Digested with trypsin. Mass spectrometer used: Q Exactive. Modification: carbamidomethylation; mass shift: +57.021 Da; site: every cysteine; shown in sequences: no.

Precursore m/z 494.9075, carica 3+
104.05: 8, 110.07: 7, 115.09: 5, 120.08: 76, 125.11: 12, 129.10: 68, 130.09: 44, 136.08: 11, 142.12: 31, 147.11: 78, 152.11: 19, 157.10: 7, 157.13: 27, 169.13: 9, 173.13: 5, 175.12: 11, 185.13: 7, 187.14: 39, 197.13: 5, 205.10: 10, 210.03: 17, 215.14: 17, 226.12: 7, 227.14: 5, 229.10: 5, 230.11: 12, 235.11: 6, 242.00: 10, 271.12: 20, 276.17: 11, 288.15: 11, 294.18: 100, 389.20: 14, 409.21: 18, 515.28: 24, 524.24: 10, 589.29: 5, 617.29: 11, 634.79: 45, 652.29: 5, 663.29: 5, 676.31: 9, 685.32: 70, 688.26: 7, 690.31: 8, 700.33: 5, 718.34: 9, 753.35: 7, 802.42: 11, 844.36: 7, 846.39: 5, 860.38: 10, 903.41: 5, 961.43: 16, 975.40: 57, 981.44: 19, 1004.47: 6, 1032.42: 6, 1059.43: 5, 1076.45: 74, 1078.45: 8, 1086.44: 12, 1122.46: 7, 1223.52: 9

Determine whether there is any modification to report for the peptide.
Negative.

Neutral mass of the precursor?
1481.701 Da, the result of (m/z minus 1.00728) times 3.

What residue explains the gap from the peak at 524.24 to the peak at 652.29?
Observed 128.05, residue mass 128.06, matched to glutamine (Q).

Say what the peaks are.
147.11,y1
294.18,y2
409.21,y3
524.24,y4
652.29,y5
753.35,y6
981.44,y8
634.79,y10^2
685.32,y11^2
215.14,b2
129.10,y1-H2O
130.09,y1-NH3
276.17,y2-H2O
676.31,y11-H2O^2
197.13,b2-H2O
187.14,a2
229.10,PM internal
230.11,TQ internal
288.15,MR internal
389.20,TMR internal
688.26,PMTQDD internal
104.05,M immonium
120.08,F immonium

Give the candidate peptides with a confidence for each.
1. LTMRPMTQDDFK - high, 99%

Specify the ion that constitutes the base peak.
The m/z 294.18 peak is y2, meaning the last 2 residues (FK), charge 1+.

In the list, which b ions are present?
b2.